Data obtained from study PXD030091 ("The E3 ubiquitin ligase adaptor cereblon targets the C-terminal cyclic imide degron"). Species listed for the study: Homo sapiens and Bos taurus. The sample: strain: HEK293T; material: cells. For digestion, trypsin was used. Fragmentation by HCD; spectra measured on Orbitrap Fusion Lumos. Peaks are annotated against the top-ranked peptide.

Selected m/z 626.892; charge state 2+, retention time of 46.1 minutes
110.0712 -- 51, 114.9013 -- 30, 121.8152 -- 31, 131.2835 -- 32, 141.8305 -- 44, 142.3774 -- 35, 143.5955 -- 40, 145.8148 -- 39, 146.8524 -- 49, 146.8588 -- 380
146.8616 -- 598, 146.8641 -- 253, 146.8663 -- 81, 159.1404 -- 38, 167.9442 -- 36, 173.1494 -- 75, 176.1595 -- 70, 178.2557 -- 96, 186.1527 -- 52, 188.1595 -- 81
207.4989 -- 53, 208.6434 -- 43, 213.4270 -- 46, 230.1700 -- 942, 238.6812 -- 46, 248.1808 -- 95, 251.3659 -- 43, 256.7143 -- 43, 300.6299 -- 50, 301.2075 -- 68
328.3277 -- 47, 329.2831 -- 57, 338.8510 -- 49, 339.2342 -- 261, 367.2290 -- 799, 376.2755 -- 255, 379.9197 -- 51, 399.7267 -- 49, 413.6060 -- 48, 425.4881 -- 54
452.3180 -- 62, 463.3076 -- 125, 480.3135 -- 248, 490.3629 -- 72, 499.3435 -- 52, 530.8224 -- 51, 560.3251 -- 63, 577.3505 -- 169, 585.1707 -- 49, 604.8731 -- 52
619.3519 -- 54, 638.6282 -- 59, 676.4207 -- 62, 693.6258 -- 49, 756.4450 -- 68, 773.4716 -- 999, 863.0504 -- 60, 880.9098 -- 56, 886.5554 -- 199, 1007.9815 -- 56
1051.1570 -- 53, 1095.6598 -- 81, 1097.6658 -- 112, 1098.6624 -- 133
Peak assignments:
- y1, 376.2755
- y2, 463.3076
- y5, 773.4716
- y6, 886.5554
- b1, 367.2290
- b2, 480.3135
- y3-NH3, 560.3251
- y5-NH3, 756.4450
- a1, 339.2342
- a2, 452.3180
- imm H, 110.0712
- whole tag, 230.1700
Hits:
#1 (tmt)-HLPVNSK(tmt) (0.99)
Modifications: a TMT 6/10/11-plex tag on the N-terminus and a TMT 6/10/11-plex tag on K7; Intensity explained: 50%; Backbone bonds with an ion: 4 of 6; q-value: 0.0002; Protein match: CCAAT/enhancer-binding protein zeta (CEBPZ, Q03701); Position in protein: 791-797; Protein's organism: Homo sapiens; Neutral mass: 1251.769 Da